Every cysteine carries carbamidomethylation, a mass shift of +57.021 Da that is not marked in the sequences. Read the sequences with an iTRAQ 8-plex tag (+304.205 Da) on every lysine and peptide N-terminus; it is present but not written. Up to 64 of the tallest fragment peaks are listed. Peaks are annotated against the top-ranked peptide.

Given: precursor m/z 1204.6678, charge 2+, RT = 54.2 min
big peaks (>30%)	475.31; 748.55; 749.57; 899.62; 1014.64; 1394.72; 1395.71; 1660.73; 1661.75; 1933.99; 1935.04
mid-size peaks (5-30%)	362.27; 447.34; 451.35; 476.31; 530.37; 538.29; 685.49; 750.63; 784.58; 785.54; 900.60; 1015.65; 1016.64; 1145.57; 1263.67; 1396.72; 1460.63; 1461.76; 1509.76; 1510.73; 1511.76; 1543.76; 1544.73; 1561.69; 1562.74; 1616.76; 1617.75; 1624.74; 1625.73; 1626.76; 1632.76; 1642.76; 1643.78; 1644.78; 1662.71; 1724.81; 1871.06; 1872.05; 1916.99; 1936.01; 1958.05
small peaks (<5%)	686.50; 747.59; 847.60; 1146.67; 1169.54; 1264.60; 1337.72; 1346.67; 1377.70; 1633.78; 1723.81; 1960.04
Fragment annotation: 362.27 b1+; 447.34 a2+; 451.35 y1+; 475.31 b2+; 476.31 b2+ isotope; 538.29 y2+; 685.49 b4+; 686.50 b4+ isotope; 748.55 y4+; 749.57 y4+ isotope; 784.58 b5+; 785.54 b5+ isotope; 847.60 y5+; 899.62 b6+; 900.60 b6+ isotope; 1014.64 b7+; 1015.65 b7+ isotope; 1263.67 y8-NH3+; 1264.60 y8-NH3+ isotope; 1337.72 y9+; 1346.67 b10+; 1377.70 y10-NH3+; 1394.72 y10+; 1395.71 y10+ isotope; 1460.63 b11+; 1461.76 b11+ isotope; 1509.76 y11+; 1510.73 y11+ isotope; 1543.76 b12-H2O+; 1561.69 b12+; 1562.74 b12+ isotope; 1624.74 y12+; 1625.73 y12+ isotope; 1632.76 a13+; 1642.76 b13-H2O+; 1643.78 b13-NH3+; 1644.78 b13-NH3+ isotope; 1660.73 b13+; 1661.75 b13+ isotope; 1723.81 y13+; 1724.81 y13+ isotope; 1871.06 b15+; 1872.05 b15+ isotope; 1916.99 y15-NH3+; 1933.99 y15+; 1935.04 y15+ isotope; 1958.05 b16+
Sequence: GLPLVDDGGW(diox)NTVPISK
ID confidence: fairly high
Mods: dioxidation on W10
Formula: C94[13C]14H174N26[15N]2O33
Intensity explained: 88%
Residues the ladder does not order: P3-L4, G9-W10, P14-I15

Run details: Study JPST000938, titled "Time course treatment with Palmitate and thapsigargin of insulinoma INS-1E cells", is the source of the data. Sample organism: Rattus rattus. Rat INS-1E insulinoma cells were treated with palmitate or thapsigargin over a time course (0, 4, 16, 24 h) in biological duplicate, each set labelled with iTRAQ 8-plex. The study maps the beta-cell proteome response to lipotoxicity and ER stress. Sample conditions: material: INS-1E insulinoma cells; strain: INS-1E. The digesting enzyme was trypsin. Fragmentation by CID; spectra measured on LTQ Orbitrap Velos. MS2 resolution: low (0.5 m/z tolerance).